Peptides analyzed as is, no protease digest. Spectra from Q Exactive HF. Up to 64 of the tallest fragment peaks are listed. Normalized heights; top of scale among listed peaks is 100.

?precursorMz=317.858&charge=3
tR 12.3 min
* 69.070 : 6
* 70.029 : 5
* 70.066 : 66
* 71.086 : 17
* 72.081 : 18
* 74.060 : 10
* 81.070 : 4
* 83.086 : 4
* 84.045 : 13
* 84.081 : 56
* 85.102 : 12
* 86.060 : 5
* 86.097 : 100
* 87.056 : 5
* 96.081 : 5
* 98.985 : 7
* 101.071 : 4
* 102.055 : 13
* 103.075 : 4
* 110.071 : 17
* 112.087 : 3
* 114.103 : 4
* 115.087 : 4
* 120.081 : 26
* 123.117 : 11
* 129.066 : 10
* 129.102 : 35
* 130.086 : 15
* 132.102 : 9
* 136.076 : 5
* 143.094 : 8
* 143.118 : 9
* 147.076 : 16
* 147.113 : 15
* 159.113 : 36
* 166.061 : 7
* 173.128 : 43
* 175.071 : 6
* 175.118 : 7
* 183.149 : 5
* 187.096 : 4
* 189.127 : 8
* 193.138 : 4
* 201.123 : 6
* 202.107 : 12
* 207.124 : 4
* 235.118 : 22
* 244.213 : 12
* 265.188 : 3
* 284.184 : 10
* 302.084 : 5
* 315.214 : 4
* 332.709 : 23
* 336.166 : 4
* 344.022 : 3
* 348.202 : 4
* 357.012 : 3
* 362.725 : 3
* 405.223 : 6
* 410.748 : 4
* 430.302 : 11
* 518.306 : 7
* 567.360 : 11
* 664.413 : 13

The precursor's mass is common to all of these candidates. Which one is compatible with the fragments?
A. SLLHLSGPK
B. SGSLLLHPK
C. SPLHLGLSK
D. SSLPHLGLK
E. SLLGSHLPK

(D)
b and y ion matches: 3 for A, 2 for B, 2 for C, 9 for D and 3 for E.

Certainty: confident, 99%
Marked peaks: 70.07: imm. P; 74.06: y1^2+; 84.08: imm. K-17; 86.10: imm. L/I; 110.07: imm. H; 129.10: y1-18; 130.09: y1-17; 147.08: a2; 147.11: y1; 159.11: y3^2+; 173.13: int SL-28; 175.07: b2; 201.12: int SL; 207.12: int PH-28; 235.12: int PH; 284.18: y5^2+; 332.71: y6^2+; 348.20: int LPH; 405.22: int PHLG; 430.30: y4; 518.31: int PHLGL; 567.36: y5; 664.41: y6